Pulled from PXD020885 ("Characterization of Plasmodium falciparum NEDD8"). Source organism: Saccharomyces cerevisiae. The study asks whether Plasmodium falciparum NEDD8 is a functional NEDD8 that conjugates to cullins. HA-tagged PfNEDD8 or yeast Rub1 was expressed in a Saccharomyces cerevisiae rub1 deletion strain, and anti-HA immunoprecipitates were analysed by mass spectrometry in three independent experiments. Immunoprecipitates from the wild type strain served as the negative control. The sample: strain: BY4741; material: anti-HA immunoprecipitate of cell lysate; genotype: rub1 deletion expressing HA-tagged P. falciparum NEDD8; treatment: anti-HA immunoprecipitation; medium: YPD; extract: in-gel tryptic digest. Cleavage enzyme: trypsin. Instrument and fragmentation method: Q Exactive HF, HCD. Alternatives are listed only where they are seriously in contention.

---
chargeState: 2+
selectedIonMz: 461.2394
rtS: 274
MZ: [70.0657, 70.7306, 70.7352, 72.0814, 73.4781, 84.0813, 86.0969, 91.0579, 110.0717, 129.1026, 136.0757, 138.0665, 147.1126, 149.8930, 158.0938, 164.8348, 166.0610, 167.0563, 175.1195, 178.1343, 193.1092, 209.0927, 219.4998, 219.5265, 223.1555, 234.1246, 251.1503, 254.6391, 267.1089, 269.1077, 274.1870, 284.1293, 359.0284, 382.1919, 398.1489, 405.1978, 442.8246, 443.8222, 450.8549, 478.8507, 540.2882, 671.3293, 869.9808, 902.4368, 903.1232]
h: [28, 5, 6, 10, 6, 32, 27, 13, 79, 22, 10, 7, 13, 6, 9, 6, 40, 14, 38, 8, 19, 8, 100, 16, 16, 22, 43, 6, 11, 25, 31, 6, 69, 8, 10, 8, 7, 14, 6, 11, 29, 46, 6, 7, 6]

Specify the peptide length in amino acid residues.
The peptide has 7 residues.

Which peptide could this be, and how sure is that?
{"LHMHEVR": "very likely"}

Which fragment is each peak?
{"72.0814": "imm(V)", "86.0969": "imm(L/I)", "110.0717": "imm(H)", "158.0938": "y1-NH3", "175.1195": "y1", "223.1555": "a2", "251.1503": "b2", "274.1870": "y2", "382.1919": "b3", "398.1489": "int(MHE)", "540.2882": "y4", "671.3293": "y5"}

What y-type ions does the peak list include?
y1, y2, y4 and y5.

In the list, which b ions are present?
b2 and b3.

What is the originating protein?
Clustered mitochondria protein 1 (CLU1, Q03690), residues 466 to 472.

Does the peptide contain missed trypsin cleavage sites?
None present.